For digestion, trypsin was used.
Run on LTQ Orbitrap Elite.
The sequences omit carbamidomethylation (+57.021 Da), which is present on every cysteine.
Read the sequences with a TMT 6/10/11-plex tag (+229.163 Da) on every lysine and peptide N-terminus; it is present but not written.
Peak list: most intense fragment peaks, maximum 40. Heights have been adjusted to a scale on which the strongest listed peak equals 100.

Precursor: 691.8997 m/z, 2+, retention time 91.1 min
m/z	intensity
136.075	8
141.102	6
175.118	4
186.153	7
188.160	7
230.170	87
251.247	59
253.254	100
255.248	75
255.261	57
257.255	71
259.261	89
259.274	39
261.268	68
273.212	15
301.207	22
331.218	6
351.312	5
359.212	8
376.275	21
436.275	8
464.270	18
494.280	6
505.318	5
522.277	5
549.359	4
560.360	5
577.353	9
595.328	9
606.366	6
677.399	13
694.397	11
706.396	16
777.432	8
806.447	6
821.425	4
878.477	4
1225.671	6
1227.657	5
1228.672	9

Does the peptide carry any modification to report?
None to report.

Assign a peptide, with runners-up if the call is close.
#1 AYLEATEK (confidence 99%)

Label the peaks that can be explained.
cleaved tag (230.17), b1 (301.21), y1 (376.28), b2 (464.27), b4 (706.40), a1 (273.21), y4 (677.40), b3 (577.35), b5 (777.43), immonium Y (136.08), a2 (436.28), y3 (606.37), y5 (806.45), y2 (505.32), a3 (549.36), b6 (878.48)

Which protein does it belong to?
Cullin-5 (MGAL_10B017527, A0A8B6GC79), residues 203 to 210.

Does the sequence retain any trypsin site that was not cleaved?
No, none.